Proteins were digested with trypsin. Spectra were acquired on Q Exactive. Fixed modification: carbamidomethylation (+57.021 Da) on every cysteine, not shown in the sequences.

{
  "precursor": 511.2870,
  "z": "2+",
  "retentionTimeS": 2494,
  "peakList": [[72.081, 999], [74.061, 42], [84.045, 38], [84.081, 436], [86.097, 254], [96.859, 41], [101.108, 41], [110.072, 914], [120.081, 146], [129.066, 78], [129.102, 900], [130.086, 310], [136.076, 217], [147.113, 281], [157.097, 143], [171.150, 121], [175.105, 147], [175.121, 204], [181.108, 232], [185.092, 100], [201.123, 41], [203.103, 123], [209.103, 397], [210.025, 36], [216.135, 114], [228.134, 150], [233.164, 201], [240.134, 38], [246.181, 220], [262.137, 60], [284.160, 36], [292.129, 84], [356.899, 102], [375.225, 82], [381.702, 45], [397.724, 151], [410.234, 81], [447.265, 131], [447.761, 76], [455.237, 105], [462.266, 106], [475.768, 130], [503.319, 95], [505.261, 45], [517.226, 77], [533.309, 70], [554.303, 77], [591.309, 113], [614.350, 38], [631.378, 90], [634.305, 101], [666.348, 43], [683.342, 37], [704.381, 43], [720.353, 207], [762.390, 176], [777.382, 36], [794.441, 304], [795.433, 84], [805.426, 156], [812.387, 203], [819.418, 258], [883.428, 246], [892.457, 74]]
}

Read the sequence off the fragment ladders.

Precursor m/z 511.2870, charge 2+, neutral mass 1020.559 Da.

y ladder (C-terminus first), start = water + proton (19.018):
y1 147.113: +128.095 = K
y2 262.137: +115.024 = D
y3 375.225: +113.088 = L/I
y4 503.319: +128.094 = K
y5 631.378: +128.059 = Q
y6 794.441: +163.063 = Y
Subtract the last y ion from the whole peptide (MH+): 227.13 = tentatively A + R, or L/I + N, or Q + V, order unknown

b series, read from the N-terminus, beginning at a proton (1.007):
b 129.066: +128.059 = tentatively Q, or A + G, order unknown
b 228.134: +99.068 = V

Partial sequence: [128.059 Da]VYQKLDK. Mass does not tell L from I, so L stands for either.

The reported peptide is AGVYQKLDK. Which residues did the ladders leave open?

Gap 128.059 -> AG (128.059)
Whole peptide: calculated 1020.560 Da, measured 1020.559.

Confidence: 99%
Identified fragments:
m/z 72.08: immonium V
m/z 129.10: y1-H2O
m/z 84.08: immonium K-NH3
m/z 130.09: y1-NH3
m/z 794.44: y6
m/z 147.11: y1
m/z 86.10: immonium L/I
m/z 136.08: immonium Y
m/z 397.72: y6++
m/z 228.13: b3
m/z 447.27: y7++
m/z 475.77: y8++
m/z 503.32: y4
m/z 631.38: y5
m/z 375.23: y3
m/z 129.07: b2
m/z 533.31: int(YQKL)
m/z 262.14: y2
m/z 101.11: immonium K
m/z 614.35: y5-NH3
m/z 84.05: immonium Q-NH3